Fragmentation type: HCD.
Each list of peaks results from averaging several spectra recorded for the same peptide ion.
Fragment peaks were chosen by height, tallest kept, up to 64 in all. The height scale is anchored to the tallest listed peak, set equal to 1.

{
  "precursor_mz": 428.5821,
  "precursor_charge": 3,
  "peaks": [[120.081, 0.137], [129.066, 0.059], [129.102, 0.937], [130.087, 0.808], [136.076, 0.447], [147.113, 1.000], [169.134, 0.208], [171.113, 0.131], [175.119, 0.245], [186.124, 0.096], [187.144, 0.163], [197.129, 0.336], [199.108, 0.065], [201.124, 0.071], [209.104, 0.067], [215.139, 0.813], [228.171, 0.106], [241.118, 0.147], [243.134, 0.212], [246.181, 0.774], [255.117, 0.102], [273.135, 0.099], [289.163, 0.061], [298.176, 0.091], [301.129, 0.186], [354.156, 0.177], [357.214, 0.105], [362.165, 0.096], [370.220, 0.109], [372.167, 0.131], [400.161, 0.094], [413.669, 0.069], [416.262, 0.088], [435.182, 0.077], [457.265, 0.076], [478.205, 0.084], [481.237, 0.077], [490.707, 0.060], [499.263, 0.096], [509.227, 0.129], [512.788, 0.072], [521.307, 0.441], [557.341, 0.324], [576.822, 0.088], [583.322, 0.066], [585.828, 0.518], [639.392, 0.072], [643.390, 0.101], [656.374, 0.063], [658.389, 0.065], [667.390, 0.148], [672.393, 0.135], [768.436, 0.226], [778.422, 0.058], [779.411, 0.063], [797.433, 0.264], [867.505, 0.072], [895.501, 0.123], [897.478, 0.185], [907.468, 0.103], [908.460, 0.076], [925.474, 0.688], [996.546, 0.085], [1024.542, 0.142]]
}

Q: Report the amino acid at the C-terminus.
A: That is lysine (K).

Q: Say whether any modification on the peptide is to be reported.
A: No, nothing to report.

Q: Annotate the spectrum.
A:
m/z 147.11: y1+ +K
m/z 246.18: y2+ +V
m/z 672.39: y6+
m/z 521.31: y9++ +NVR
m/z 585.83: y10++ +E
m/z 243.13: b2+ +LE
m/z 129.10: y1-H2O+
m/z 130.09: y1-NH3+
m/z 228.17: y2-H2O+
m/z 357.21: y3-H2O+
m/z 457.27: y4-NH3+
m/z 512.79: y9-NH3++
m/z 576.82: y10-H2O++
m/z 215.14: a2+
m/z 171.11: internal-PT-CO
m/z 199.11: internal-PT
m/z 201.12: internal-TV
m/z 298.18: internal-PTV
m/z 370.22: internal-NVR
m/z 499.26: internal-ENVR

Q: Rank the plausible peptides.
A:
#1 LENVRPTVEVK (confidence 0.99)

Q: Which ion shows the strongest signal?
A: mz=147.113; ion=y1+; description=the last residue (K), charge 1+